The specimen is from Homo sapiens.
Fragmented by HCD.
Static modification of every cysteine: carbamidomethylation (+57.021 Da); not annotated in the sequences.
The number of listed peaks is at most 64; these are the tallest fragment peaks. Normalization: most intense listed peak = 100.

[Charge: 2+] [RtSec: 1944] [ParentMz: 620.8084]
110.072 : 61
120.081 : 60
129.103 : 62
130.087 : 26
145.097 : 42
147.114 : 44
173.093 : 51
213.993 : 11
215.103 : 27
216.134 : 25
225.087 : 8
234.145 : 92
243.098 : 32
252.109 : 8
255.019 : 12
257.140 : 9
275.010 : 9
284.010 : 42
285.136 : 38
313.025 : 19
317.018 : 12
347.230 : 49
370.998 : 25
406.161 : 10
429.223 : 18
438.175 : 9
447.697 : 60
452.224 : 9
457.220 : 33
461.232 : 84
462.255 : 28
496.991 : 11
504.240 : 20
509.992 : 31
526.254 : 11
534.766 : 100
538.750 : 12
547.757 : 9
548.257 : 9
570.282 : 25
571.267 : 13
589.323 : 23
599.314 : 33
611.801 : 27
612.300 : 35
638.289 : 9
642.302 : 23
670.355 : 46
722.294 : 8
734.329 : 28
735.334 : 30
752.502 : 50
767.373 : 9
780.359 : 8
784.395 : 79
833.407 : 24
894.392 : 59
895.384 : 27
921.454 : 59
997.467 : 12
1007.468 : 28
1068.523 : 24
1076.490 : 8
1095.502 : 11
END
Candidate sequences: {"TAFHNAHDLSK": "near certain"}
Elemental formula: C54H81N17O17; Precursor mass error: +2.1 ppm; Explained intensity: 75%; Bond coverage: 10 of 10; Species: Homo sapiens; Measured neutral mass: 1239.602 Da
Fragment annotation: 534.766 y9^2 | 234.145 y2 | 461.232 y8^2 | 784.395 y7 | 129.103 y1-H2O | 110.072 imm. H | 447.697 b8^2 | 120.081 imm. F | 921.454 y8 | 894.392 b8 | 173.093 b2 | 347.230 y3 | 670.355 y6 | 147.114 y1 | 145.097 a2 | 285.136 int(FH) | 612.300 parent-NH3^2 | 599.314 y5 | 457.220 b4 | 1007.468 b9 | 462.255 y4 | 611.801 parent-H2O^2 | 130.087 y1-NH3 | 216.134 y2-H2O | 570.282 y10^2 | 1068.523 y9 | 642.302 b6 | 504.240 b9^2 | 429.223 a4 | 571.267 b5 | 538.750 b10-H2O^2 | 526.254 y9-NH3^2 | 548.257 b10^2 13C | 438.175 int(NAHD) | 547.757 b10^2 | 767.373 y7-NH3 | 257.140 int(FH-CO) | 452.224 y8-H2O^2 | 1076.490 b10-H2O | 252.109 int(HN)